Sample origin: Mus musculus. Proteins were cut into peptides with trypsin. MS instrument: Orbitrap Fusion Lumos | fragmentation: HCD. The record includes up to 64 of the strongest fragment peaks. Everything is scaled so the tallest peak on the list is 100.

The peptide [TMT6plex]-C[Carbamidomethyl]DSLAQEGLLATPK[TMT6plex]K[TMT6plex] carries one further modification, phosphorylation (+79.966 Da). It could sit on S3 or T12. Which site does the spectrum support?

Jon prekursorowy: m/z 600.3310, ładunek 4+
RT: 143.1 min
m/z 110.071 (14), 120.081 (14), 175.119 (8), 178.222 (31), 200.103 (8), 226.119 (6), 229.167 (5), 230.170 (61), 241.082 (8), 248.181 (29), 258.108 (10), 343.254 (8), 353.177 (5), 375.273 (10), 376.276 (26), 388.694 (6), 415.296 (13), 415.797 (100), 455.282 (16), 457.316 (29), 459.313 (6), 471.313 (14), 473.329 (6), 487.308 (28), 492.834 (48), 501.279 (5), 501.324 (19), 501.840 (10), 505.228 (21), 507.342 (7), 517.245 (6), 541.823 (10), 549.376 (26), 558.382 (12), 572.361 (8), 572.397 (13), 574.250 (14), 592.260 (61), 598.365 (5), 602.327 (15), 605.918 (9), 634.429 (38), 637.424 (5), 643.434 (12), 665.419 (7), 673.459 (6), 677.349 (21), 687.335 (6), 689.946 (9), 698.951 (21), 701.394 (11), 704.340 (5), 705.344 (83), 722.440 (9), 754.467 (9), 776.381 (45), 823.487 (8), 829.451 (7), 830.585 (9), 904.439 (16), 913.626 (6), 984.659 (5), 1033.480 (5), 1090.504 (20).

Fits T12, not S3: b(3) at 592.260, b(4) at 705.344 and b(5) at 776.381. site: T12 | peptide: [TMT6plex]-C[Carbamidomethyl]DSLAQEGLLAT[Phospho]PK[TMT6plex]K[TMT6plex].

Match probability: 99%
Explained peaks:
- 415.80: y(3)²⁺
- 705.34: b(4)
- 230.17: tag ion
- 592.26: b(3)
- 492.83: y(5)-H3PO4²⁺
- 776.38: b(5)
- 634.43: y(8)-H3PO4²⁺
- 457.32: y(4)-H3PO4²⁺
- 549.38: y(6)-H3PO4²⁺
- 376.28: y(1)
- 698.95: y(9)-H3PO4²⁺
- 505.23: b(2)
- 677.35: a(4)
- 1090.50: b(8)
- 904.44: b(6)
- 574.25: b(3)-H2O
- 541.82: y(5)²⁺
- 258.11: internal QE
- 605.92: y(7)-H3PO4²⁺
- 830.59: y(3)
- 200.10: internal AQ
- 687.34: b(4)-H2O
- 913.63: y(4)-H3PO4
- 598.37: y(6)²⁺
- 1033.48: b(7)
- 984.66: y(5)-H3PO4